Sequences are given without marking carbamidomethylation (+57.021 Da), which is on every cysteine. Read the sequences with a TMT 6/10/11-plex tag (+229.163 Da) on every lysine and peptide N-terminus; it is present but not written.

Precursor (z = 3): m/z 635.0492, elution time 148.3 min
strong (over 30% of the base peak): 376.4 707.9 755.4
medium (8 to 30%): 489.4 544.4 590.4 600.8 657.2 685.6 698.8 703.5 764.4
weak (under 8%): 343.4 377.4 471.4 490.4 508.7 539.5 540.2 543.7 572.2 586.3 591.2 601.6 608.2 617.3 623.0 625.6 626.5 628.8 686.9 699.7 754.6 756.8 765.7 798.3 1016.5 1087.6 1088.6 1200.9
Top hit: WAVVSEDAILTLK (very strong, 99%)
PTMs: only the fixed ones; Molecular formula: C83[13C]8H149N17[15N]2O24; Protein: Transmembrane protein 16H (PAPYR_3240, A0ABQ8UP45); Protein's organism: Paratrimastix pyriformis; Order taken from the database: W1-D7
Labelled peaks:
m/z 376.4: y1
m/z 489.4: y2
m/z 590.4: y3
m/z 703.5: y4
m/z 1016.5: b7
m/z 508.7: b7++
m/z 1087.6: b8
m/z 544.4: b8++
m/z 600.8: b9++
m/z 657.2: b10++
m/z 707.9: b11++
m/z 764.4: b12++
m/z 698.8: b11-H2O++
m/z 755.4: b12-H2O++
m/z 685.6: b4 or y4-H2O
m/z 377.4: y1 M+1
m/z 490.4: y2 M+1
m/z 591.2: y3 M+1
m/z 1088.6: b8 M+1

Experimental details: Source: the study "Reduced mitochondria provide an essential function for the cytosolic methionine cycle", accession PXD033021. Organism of origin: Paratrimastix pyriformis. Sample conditions: material: cells; tmt channels: differential centrifugation subcellular fractions (LOPIT). Proteolysis: trypsin. Tandem mass spectra were obtained on Orbitrap Fusion by means of CID fragmentation. Fragment masses are of low resolution, good to about 0.5 m/z.